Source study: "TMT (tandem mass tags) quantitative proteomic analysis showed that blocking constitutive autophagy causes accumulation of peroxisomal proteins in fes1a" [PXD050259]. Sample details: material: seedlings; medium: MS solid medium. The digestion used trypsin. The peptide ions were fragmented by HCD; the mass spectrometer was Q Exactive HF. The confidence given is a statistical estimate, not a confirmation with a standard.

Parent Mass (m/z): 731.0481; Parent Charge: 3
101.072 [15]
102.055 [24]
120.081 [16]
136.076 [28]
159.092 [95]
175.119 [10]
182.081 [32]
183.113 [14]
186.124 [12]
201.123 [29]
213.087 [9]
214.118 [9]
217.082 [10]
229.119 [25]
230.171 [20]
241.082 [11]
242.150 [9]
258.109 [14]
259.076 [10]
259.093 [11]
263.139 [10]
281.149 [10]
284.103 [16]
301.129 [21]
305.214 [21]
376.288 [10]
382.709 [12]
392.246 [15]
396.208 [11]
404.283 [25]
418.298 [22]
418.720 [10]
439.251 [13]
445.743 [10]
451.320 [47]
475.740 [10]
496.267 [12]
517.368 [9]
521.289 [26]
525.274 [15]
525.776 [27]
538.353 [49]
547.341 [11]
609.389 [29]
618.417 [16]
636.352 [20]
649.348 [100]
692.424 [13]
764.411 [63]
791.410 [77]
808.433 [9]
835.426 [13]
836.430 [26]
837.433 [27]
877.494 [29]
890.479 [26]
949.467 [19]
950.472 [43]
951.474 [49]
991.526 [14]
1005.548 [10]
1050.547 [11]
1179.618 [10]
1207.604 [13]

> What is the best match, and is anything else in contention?
[+304.2071]-IEEDVTSEVEM[+15.9949]ASK[+304.2071]
Probability: 99%
Other possibilities: none

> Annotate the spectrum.
451.320 y1, 538.353 y2, 609.389 y3, 418.298 b1, 547.341 b2, 791.410 b4, 890.479 b5, 991.526 b6, 1207.604 b8, 692.424 y4-CH4SO, 102.055 Imm-E, 305.214 whole tag

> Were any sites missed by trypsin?
Count: 0.

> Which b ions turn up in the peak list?
b1, b2, b4, b5, b6 and b8.

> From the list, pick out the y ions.
y1, y2 and y3.